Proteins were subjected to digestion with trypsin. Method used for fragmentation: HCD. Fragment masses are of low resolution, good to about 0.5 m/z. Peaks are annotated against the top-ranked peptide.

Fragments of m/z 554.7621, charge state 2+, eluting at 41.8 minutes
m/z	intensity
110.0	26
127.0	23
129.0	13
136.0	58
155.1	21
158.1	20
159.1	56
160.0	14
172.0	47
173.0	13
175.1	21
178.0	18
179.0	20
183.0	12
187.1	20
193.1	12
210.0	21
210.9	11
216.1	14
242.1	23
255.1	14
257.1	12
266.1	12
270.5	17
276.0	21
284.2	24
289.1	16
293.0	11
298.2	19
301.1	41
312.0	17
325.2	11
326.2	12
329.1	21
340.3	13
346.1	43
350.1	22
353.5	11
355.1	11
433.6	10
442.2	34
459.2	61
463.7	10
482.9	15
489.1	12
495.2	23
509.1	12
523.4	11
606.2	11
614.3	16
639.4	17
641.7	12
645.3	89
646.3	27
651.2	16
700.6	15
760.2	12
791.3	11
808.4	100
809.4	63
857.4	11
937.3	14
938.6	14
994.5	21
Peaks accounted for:
y_1 +R 175.1
y_2 +N 289.1
y_3 +G 346.1
y_4 +L 459.2
y_5 +W 645.3
y_6 +Y 808.4
y_7 +E 937.3
y_8 +G 994.5
b_2 +NG 172.0
b_3 +E 301.1
y_1-NH3 158.1
y_3-NH3 329.1
y_4-NH3 442.2
y_6-NH3 791.3
b_2-NH3 155.1
immonium Y 136.0
immonium W 159.1
y_5 13C 646.3
y_6 13C 809.4
Proposed sequence: NGEYWLGNR
ID confidence: confident
Alternative assignments: none found
Molecular formula: C49H69N15O15 | Precursor mass error: -0.1 ppm | Share of listed intensity explained: 53% | Backbone bonds with an ion: 8 of 8 | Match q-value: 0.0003 | Neutral mass: 1107.510 Da | Order not fixed by the main ion series: none